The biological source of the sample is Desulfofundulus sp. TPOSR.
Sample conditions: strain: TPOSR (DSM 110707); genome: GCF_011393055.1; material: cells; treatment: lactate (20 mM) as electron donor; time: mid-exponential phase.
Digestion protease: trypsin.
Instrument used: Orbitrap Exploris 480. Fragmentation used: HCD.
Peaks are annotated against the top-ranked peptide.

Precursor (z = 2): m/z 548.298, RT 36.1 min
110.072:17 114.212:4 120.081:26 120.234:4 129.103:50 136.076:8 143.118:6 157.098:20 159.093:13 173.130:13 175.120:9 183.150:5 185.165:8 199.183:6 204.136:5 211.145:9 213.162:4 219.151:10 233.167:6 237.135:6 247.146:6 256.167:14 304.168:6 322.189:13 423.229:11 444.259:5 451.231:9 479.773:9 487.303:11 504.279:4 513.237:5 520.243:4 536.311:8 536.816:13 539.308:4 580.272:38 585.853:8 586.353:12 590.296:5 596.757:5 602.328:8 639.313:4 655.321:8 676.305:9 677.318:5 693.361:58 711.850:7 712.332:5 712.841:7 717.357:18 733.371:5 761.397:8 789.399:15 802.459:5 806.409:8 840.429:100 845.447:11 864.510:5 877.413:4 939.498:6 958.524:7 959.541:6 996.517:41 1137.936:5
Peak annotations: 120.08 immonium F, 129.10 a2, 157.10 b2, 175.12 y1, 219.15 internal VF-CO, 247.15 internal VF, 256.17 b3, 304.17 internal GVF, 322.19 y2, 451.23 y3, 580.27 y4, 693.36 y5, 840.43 y6, 939.50 y7, 996.52 y8
Proposed sequence: VGVFLEEFR
Estimated probability: 99%
Modifications: none
Molecular formula: C52H78N12O14
Calculated monoisotopic mass: 1094.5760 Da
Intensity explained: 52%
Bond coverage: 8 of 8
Stretches of unproven order: none
Probable co-eluting peptide: RPDGSYIKFDENAAVIIKDDKSPR (5+, m/z 547.69): 487.30 y4, 602.33 y5, 676.31 b6, 717.36 y6, 845.45 y7